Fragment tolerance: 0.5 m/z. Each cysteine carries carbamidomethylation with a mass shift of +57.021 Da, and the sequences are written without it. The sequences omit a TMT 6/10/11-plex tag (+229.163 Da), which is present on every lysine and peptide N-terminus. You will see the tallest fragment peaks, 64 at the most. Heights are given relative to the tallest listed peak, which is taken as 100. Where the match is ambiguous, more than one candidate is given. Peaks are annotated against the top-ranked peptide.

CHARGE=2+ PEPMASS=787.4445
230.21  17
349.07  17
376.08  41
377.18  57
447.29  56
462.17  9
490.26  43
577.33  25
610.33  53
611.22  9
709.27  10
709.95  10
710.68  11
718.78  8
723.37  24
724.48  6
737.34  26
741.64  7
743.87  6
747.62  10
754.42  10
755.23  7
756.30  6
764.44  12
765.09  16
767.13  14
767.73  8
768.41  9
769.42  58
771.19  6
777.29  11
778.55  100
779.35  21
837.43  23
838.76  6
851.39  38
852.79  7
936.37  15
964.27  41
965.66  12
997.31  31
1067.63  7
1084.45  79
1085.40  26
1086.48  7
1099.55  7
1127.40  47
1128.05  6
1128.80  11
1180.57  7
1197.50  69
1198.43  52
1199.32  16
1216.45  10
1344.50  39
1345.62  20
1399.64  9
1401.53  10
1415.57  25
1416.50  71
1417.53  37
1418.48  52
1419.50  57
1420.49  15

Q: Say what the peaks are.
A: 778.55 -> parent-H2O 2+ | 1084.45 -> y7 | 1197.50 -> y8 | 377.18 -> b1 | 447.29 -> y2 | 610.33 -> y3 | 1198.43 -> y8 13C | 1127.40 -> b7 | 490.26 -> b2 | 376.08 -> y1 | 851.39 -> b5 | 997.31 -> y6 | 1085.40 -> y7 13C | 737.34 -> b4 | 577.33 -> b3 | 723.37 -> y4 | 837.43 -> y5 | 349.07 -> a1 | 709.27 -> a4 | 611.22 -> y3 13C | 462.17 -> a2 | 1099.55 -> a7 | 724.48 -> y4 13C

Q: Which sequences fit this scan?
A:
1. FLSCNLYAK | 0.99